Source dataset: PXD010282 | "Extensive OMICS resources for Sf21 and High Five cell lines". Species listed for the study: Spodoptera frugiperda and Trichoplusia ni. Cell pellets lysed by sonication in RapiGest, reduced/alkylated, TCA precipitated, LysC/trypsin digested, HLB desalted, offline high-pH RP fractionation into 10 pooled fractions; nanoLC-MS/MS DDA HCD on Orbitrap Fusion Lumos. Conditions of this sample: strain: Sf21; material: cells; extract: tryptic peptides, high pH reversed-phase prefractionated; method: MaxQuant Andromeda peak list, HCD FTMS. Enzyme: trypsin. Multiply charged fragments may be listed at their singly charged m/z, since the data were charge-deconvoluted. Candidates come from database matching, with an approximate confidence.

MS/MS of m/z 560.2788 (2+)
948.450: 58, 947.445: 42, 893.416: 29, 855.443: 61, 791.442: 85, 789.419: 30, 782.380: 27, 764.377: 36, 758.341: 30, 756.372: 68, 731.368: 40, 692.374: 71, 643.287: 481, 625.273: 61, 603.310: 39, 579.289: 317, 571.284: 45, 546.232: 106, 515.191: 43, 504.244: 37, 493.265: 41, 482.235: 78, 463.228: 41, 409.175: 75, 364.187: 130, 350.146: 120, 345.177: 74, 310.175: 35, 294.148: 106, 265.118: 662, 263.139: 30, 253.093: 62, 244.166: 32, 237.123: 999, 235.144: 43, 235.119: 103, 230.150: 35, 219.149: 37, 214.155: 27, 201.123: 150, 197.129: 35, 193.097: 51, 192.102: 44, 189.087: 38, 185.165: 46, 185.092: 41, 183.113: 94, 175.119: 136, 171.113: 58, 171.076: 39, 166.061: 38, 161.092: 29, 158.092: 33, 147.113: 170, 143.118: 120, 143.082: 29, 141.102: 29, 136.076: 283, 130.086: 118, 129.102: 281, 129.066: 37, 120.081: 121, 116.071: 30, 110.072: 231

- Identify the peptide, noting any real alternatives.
  TYVLPHDM(ox)K
Confidence: very strong, 99%

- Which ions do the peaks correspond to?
  147.113 [y1+]; 294.148 [y2+]; 409.175 [y3+]; 546.232 [y4+]; 643.287 [y5+]; 756.372 [y6+]; 855.443 [y7+]; 265.118 [b2+]; 364.187 [b3+]; 129.102 [y1-H2O+]; 130.086 [y1-NH3+]; 230.150 [y2-CH4SO+]; 345.177 [y3-CH4SO+]; 482.235 [y4-CH4SO+]; 579.289 [y5-CH4SO+]; 625.273 [y5-H2O+]; 692.374 [y6-CH4SO+]; 791.442 [y7-CH4SO+]; 237.123 [a2+]; 235.119 [int PH]; 235.144 [int YV-CO]; 253.093 [int HD]; 263.139 [int YV]; 350.146 [int PHD]; 463.228 [int LPHD]; 110.072 [immonium H]; 136.076 [immonium Y]

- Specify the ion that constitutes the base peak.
  That's a2+ at m/z 237.123, in other words the first 2 residues (TY), charge 1+, minus CO.

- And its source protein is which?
  Tubulin monoglutamylase TTLL4 isoform X1 (LOC118277784, A0A9R0DGI5, Spodoptera frugiperda), residues 642 to 650 (other genes whose proteins hold it: 2).

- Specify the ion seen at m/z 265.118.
  The signal at m/z 265.118 is annotated b2+: the first 2 residues (TY), charge 1+.